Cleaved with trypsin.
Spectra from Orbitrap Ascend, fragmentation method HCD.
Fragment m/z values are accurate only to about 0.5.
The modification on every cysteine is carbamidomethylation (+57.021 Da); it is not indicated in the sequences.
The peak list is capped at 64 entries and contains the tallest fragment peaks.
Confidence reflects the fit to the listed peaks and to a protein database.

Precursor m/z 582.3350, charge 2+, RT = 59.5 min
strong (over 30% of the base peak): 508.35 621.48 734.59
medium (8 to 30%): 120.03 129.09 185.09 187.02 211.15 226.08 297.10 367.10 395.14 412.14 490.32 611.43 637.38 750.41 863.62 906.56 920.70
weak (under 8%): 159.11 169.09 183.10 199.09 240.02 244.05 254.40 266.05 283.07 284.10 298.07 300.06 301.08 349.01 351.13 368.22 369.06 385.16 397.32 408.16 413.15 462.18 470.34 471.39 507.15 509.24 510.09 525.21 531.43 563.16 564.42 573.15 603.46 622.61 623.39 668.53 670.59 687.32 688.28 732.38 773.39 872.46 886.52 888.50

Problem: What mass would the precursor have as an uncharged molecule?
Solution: The neutral mass is 1162.655 Da, from (m/z − 1.00728) × 2.

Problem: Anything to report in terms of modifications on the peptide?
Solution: Yes. On the peptide: a heavy SILAC label on R10.

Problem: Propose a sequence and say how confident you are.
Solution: ENGELLPILR[Label:13C(6)15N(4)]
Confidence: confident, 99%

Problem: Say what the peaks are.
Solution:
  185.09 y1
  226.08 b2-H2O
  244.05 b2
  283.07 b3-H2O
  412.14 b4-H2O
  490.32 y4-H2O
  508.35 y4
  509.24 y4 M+1
  525.21 b5-H2O
  603.46 y5-H2O
  621.48 y5
  622.61 y5 M+1
  734.59 y6
  863.62 y7
  920.70 y8

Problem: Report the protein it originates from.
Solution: Glutaredoxin-3 (GLRX3, O76003), residues 323 to 332.

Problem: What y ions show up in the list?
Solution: y1, y4, y5, y6, y7 and y8.

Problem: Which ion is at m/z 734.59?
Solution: The peak at m/z 734.59 is assigned to y6, which represents the last 6 residues (LLPILR), charge 1+.